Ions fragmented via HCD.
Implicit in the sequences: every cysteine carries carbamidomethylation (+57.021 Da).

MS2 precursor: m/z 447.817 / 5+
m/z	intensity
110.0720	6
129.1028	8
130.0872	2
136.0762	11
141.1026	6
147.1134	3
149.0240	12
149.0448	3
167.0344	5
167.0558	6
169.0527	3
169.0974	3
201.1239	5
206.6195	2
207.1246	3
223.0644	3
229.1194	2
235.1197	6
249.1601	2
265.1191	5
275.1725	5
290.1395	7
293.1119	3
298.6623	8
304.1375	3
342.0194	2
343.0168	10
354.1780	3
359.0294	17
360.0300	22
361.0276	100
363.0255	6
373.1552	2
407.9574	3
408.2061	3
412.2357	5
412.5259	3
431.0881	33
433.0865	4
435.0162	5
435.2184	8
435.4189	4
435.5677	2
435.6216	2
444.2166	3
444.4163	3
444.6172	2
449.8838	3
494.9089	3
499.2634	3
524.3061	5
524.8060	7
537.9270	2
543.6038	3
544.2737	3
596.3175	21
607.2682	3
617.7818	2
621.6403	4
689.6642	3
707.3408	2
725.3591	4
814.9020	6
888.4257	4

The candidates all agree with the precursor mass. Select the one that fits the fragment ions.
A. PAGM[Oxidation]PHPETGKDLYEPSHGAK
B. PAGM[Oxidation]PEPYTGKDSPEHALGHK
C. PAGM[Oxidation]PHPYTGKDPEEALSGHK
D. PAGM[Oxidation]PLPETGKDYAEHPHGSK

Best fit: A
Ion types: b and y; matched: 19 for A, 5 for B, 9 for C and 5 for D.

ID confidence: high
Marked peaks: 596.3175 (y6) | 136.0762 (Imm-Y) | 298.6623 (y6++) | 435.2184 (precursor-CH4SO^5 isotope) | 129.1028 (y1-H2O) | 141.1026 (a2) | 110.0720 (Imm-H) | 814.9020 (y15++) | 275.1725 (y3) | 435.0162 (precursor-CH4SO^5) | 201.1239 (y2-NH3) | 412.2357 (y4) | 725.3591 (y7) | 435.4189 (precursor-CH4SO^5 2nd isotope) | 621.6403 (y17+++) | 888.4257 (y8) | 169.0974 (b2) | 449.8838 (b13+++) | 543.6038 (y15+++) | 607.2682 (b6) | 354.1780 (y7-H2O++) | 304.1375 (b6++) | 147.1134 (y1) | 499.2634 (y5) | 444.2166 (precursor-H2O^5) | 444.4163 (precursor-NH3^5) | 689.6642 (y19+++) | 130.0872 (y1-NH3) | 206.6195 (y4++) | 373.1552 (b4) | 617.7818 (b12++) | 435.6216 (precursor-CH4SO^5 3rd isotope) | 444.6172 (precursor-NH3^5 isotope)